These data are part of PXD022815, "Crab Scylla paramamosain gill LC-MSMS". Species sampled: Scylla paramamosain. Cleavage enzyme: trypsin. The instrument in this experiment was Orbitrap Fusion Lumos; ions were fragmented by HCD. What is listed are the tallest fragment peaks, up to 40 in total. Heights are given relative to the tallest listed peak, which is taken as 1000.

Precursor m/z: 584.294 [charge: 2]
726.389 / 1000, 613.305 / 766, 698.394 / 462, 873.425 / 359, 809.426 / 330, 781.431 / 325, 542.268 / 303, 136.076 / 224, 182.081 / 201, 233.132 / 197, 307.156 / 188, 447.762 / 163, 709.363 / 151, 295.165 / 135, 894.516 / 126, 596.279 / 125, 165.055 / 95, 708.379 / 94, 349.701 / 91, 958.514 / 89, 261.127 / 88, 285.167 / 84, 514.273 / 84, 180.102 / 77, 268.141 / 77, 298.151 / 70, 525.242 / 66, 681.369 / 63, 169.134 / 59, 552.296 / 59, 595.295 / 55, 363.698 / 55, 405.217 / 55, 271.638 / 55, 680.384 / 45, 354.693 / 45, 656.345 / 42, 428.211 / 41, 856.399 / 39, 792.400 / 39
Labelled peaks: 182.08 -> y1; 295.17 -> y2; 285.17 -> b2; 542.27 -> b4; 271.64 -> b4²⁺; 613.31 -> b5; 307.16 -> b5²⁺; 726.39 -> b6; 363.70 -> b6²⁺; 873.43 -> b7; 268.14 -> b2-NH3; 525.24 -> b4-NH3; 595.30 -> b5-H2O; 596.28 -> b5-NH3; 298.15 -> b5-H2O²⁺; 708.38 -> b6-H2O; 709.36 -> b6-NH3; 354.69 -> b6-H2O²⁺; 809.43 -> b7-CH4SO; 856.40 -> b7-NH3; 428.21 -> b7-H2O²⁺; 514.27 -> a4; 698.39 -> a6; 552.30 -> p-CH4SO²⁺; 233.13 -> internal LM(ox)-CO; 261.13 -> internal LM(ox); 136.08 -> immonium Y
Putative IDs:
#1 QRQEALM(ox)LY | firm, 99%
Modified residues: oxidation on M7
Chemical formula: C50H82N14O16S
Neutral mass: 1166.573 Da
Termini: one end was not made by the enzyme